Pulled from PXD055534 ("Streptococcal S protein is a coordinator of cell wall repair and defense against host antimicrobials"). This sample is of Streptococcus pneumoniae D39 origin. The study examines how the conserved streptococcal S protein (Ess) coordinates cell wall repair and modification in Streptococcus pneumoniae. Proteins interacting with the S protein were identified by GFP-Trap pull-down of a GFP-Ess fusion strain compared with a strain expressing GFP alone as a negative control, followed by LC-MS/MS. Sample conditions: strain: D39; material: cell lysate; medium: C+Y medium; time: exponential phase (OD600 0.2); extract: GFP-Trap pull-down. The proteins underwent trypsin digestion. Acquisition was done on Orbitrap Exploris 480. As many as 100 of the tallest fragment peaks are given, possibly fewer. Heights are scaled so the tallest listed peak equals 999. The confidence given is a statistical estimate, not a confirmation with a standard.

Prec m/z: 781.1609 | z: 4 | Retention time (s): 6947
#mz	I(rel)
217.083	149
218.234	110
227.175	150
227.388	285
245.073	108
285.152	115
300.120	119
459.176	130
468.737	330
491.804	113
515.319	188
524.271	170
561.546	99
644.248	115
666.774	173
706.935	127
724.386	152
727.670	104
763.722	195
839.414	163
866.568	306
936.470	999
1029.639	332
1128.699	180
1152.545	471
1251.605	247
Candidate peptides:
  LLTTKPVLYVANVDEDVVSEPDSIDYVK: 90%
Monoisotopic mass: 3120.6118 Da | Intensity explained: 73% | Specificity: one end was not made by the enzyme | Residues the ladder does not order: T3-L8, A11-V13, D14-V17, S19-E20, S23-I24, D25-K28
Peak assignments: 217.083 internal SE, 227.175 b2, 300.120 internal PDS, 468.737 y8²⁺, 515.319 b9²⁺, 524.271 y4, 706.935 b13²⁺, 724.386 y6, 839.414 y7, 866.568 b8, 936.470 y8, 1029.639 b9, 1128.699 b10, 1152.545 y10, 1251.605 y11